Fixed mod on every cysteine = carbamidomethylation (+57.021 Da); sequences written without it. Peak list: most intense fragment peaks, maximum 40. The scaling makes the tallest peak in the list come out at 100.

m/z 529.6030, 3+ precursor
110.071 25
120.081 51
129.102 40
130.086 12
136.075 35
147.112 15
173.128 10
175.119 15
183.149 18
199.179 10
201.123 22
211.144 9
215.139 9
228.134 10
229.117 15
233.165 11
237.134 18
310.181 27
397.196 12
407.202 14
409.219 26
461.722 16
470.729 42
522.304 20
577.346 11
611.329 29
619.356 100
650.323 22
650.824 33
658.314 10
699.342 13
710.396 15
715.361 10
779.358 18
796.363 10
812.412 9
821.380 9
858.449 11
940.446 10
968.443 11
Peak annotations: y(1) at 175.119, y(3) at 409.219, y(4) at 522.304, y(5) at 619.356, y(5)^2 at 310.181, b(5) at 658.314, b(6) at 821.380, b(7) at 968.443, a(7) at 940.446, immonium F at 120.081, immonium Y at 136.075
Candidate: ERKDEYFPIFSR 99%
Chemical formula: C73H107N19O21
Calculated monoisotopic mass: 1585.7889 Da
Mass error: -1.1 ppm
Share of listed intensity explained: 39%
Cleavages seen: 6 of 11
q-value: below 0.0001
Source protein: Lipase maturation factor (100118584, A0A7M7HA50)
Residues: 567-578
Observed mass: 1585.787 Da
Order not fixed by the main ion series: E1-E5, F10-S11

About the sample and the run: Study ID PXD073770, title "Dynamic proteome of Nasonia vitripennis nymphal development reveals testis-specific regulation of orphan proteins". Taxon: Nasonia vitripennis. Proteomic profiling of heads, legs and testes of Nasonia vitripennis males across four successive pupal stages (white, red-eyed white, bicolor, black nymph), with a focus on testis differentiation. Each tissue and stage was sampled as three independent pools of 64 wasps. Proteins were subjected to digestion with trypsin. Analysis was carried out on Q Exactive HF.